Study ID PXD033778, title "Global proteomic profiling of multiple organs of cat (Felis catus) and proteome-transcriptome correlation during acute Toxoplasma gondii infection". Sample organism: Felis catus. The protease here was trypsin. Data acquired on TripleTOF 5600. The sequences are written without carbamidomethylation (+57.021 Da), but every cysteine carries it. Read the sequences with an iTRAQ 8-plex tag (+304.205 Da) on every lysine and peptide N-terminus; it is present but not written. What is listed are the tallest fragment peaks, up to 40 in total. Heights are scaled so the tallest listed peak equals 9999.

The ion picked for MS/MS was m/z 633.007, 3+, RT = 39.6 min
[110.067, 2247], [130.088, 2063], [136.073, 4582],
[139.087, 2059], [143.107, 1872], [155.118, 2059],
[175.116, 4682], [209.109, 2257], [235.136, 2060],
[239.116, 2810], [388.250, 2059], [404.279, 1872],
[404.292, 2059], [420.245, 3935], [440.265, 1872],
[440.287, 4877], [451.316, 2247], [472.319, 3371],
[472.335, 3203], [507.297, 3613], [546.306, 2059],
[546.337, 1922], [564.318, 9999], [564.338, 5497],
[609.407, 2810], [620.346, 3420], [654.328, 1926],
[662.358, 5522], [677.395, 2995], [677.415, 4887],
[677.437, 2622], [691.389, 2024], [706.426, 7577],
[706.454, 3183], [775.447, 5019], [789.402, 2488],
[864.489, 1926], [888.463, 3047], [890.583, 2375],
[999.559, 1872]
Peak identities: 175.116 is y1 | 136.073 is imm Y
Shortlist:
- GGLDEALYNVIAMAR (prob. 0.60)
- WPSSGPRHRGAGTAR (prob. 0.15)